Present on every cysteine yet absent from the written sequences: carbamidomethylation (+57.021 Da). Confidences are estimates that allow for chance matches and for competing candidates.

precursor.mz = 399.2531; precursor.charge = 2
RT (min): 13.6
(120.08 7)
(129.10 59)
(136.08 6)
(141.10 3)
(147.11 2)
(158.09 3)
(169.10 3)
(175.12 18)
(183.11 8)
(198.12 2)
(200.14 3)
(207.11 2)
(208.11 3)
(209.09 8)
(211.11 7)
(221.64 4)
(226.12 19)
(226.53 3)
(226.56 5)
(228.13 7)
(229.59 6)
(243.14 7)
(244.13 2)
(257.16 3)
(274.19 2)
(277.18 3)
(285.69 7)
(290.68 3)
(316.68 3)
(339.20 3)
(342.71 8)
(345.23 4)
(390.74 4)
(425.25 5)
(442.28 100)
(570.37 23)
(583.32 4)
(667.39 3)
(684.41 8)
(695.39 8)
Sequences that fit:
- LNKPAVR - uncertain
- INKPAVR - uncertain
Ions assigned for the first candidate: 141.10 = int(PA-CO), 158.09 = y1-NH3, 169.10 = int(PA), 175.12 = y1, 200.14 = a2, 211.11 = b2-NH3, 221.64 = y4++, 228.13 = b2, 243.14 = int(NK), 257.16 = y2-NH3, 274.19 = y2, 277.18 = y5-NH3++, 285.69 = y5++, 339.20 = b3-NH3, 342.71 = y6++, 345.23 = y3, 390.74 = parent-NH3++, 425.25 = y4-NH3, 442.28 = y4, 570.37 = y5, 667.39 = y6-NH3, 684.41 = y6

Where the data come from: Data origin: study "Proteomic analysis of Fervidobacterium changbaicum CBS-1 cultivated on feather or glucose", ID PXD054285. The analysed material came from Fervidobacterium changbaicum. Recorded for this sample: strain: CBS-1; genome: CP026721. Protease for the digest: trypsin. MS instrument: Orbitrap Exploris 480.